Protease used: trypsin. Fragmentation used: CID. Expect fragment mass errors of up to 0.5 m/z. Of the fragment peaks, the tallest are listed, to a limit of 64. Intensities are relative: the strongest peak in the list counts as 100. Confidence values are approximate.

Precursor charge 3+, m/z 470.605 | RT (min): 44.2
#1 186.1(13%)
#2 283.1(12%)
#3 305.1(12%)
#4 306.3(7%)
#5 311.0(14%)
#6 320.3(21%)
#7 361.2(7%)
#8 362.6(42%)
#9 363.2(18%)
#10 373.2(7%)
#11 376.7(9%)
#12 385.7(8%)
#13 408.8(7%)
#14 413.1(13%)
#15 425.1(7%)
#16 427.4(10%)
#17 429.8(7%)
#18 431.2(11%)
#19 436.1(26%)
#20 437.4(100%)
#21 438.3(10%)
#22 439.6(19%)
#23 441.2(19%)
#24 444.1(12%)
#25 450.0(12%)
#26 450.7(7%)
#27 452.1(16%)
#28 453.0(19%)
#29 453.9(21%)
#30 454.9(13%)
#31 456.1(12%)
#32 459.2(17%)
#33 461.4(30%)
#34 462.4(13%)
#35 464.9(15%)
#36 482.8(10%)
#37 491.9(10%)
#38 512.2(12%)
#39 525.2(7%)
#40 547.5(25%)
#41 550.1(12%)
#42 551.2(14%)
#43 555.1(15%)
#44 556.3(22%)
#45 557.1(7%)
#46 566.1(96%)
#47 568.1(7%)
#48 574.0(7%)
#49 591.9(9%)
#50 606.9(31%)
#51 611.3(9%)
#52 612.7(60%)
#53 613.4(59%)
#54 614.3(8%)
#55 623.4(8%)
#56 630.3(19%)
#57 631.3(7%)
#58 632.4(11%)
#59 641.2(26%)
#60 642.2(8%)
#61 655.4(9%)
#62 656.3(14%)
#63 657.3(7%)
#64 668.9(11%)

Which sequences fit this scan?
GKLEEELHILTK - almost certain, 99%

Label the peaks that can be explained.
b2 (186.1), y3 (361.2), y6^2 (362.6), y7^2 (427.4), parent-H2O^3 (464.9), y8^2 (491.9), b9^2 (525.2), y9^2 (556.3), y5 (611.3), y10^2 (612.7), b11^2 (632.4)